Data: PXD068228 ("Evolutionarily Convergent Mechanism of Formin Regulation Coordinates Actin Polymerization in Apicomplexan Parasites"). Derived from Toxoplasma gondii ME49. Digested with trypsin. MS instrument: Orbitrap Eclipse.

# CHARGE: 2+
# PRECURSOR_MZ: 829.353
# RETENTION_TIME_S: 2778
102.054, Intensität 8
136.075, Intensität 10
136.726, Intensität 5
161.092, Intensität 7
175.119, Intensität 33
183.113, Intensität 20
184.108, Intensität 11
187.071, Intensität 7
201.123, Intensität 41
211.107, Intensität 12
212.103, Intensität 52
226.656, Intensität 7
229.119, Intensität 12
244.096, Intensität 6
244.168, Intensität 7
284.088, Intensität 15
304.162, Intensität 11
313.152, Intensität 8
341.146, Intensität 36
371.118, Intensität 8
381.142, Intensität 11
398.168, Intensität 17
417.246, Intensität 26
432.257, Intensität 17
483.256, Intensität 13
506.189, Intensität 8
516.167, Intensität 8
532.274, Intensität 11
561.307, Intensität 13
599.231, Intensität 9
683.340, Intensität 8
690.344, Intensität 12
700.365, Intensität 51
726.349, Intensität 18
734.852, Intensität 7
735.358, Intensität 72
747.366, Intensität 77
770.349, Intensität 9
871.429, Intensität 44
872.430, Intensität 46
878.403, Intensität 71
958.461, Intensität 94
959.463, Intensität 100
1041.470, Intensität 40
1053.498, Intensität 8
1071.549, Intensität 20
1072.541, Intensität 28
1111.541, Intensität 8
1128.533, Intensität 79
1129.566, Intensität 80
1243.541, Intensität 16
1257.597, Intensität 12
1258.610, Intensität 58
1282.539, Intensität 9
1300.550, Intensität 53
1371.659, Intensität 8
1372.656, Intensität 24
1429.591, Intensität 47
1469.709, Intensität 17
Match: EVEGDSYMGEESGIR 0.99
Elemental formula: C67H104N18O29S; Protein: Sas10 C-terminal domain-containing protein (TGME49_316900, S8EQE2)
Explained peaks: 102.05 is a1, 136.08 is Y immonium, 175.12 is y1, 201.12 is a2, 211.11 is b2-H2O, 229.12 is b2, 432.26 is y4, 561.31 is y5, 599.23 is b6-H2O, 690.34 is y6, 747.37 is y7, 878.40 is y8, 1041.47 is y9, 1243.54 is y11, 1282.54 is y12-H2O, 1300.55 is y12, 1429.59 is y13